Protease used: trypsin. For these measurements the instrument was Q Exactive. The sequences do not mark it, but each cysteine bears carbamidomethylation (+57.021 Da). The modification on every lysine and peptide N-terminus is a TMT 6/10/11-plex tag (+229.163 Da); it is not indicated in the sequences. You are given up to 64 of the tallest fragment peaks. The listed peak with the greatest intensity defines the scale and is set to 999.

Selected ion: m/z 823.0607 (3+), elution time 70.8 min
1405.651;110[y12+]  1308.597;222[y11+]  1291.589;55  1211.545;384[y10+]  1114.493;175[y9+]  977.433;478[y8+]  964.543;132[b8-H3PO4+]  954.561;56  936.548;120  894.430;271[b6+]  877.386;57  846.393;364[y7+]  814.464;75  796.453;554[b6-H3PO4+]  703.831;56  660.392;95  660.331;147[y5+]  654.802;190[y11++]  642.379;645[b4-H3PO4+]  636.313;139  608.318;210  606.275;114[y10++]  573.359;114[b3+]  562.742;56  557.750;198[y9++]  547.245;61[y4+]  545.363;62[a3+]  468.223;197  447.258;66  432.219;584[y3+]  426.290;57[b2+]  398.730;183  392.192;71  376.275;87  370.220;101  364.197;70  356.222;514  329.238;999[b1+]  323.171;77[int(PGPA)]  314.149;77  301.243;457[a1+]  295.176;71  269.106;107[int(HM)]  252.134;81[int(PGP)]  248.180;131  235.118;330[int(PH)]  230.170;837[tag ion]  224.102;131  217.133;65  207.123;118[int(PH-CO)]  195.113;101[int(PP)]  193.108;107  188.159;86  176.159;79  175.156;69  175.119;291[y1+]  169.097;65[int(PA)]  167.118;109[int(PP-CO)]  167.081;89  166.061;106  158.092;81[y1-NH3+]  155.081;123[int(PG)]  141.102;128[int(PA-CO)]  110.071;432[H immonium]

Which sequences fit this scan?
VPFS[+79.9663]PGPAPPPHMGELDQER
Confidence: secure, 99%
Also possible: none in contention